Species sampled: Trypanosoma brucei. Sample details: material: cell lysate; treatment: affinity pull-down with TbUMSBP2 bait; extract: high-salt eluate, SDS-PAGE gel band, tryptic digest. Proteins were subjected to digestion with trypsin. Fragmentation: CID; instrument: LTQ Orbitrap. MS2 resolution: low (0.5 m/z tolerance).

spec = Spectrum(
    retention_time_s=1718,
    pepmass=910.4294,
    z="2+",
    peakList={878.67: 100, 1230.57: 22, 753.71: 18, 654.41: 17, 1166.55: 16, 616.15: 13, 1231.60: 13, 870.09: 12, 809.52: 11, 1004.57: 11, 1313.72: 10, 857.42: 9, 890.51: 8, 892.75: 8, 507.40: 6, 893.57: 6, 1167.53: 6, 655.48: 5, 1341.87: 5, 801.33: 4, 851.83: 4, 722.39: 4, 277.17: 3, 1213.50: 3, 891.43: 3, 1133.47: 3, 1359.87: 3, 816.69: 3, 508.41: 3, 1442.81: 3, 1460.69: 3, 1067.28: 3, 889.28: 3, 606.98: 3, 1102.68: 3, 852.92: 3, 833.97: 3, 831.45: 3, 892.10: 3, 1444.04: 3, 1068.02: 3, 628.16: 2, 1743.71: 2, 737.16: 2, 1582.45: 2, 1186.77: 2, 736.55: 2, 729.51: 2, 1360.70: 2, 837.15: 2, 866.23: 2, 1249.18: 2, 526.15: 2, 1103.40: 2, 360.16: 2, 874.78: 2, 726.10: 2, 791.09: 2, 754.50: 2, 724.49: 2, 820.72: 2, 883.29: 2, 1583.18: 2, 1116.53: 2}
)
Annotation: y10 1230.57; y12++ or y6 753.71; y5 654.41; b10 1166.55; y10++ 616.15; y10 isotope 1231.60; y13-H2O++ 809.52; y8 1004.57; b11 1313.72; y7 890.51; y4 507.40; b10 isotope 1167.53; y5 isotope 655.48; y7 isotope 891.43; y9 1133.47; b12-H2O 1442.81; b12 1460.69; y10-H2O++ 606.98; y6-NH3 736.55; y9-NH3 1116.53
Peptide matches:
  AIEM(ox)EPENHVFFANR	99%
Modifications: oxidation on M4; Chemical formula: C80H118N22O25S; Calculated mass: 1818.8359 Da; Bonds covered: 7 of 14; Residues whose order the peaks leave open: A1-E5, H9-V10, A13-R15